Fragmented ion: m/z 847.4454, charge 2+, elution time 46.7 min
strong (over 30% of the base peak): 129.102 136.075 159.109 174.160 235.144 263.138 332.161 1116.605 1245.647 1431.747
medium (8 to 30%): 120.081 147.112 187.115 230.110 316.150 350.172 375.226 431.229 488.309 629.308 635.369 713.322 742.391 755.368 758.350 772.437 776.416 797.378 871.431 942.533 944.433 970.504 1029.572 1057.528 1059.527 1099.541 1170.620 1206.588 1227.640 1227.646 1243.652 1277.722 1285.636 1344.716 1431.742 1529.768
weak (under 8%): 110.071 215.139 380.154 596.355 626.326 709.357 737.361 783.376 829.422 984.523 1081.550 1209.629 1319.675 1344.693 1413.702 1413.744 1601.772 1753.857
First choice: YVSVESSGLHFILDK
Confidence: 99%
Could also be: nothing close
Molecular formula: C78H120N18O24
Explained intensity: 65%
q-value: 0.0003
Observed mass: 1692.876 Da
Order not shown by the fragments: Y1-V2, G8-L9, L13-D14
Annotation: 147.11 (y1+ +K) | 375.23 (y3+ +LD) | 488.31 (y4+ +I) | 635.37 (y5+ +F) | 772.44 (y6+ +H) | 942.53 (y8+ +GL) | 1029.57 (y9+ +S) | 1116.61 (y10+ +S) | 1245.65 (y11+ +E) | 1344.72 (y12+ +V) | 1431.75 (y13+ +S) | 263.14 (b2+ +YV) | 350.17 (b3+ +S) | 1059.53 (b10+) | 1206.59 (b11+ +F) | 1319.68 (b12+ +I) | 129.10 (y1-H2O+) | 1227.64 (y11-H2O+) | 1413.74 (y13-H2O+) | 332.16 (b3-H2O+) | 431.23 (b4-H2O+) | 1529.77 (b14-H2O+) | 235.14 (a2+) | 316.15 (internal-SVE) | 110.07 (immonium H) | 120.08 (immonium F) | 136.08 (immonium Y)

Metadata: Enzyme: trypsin.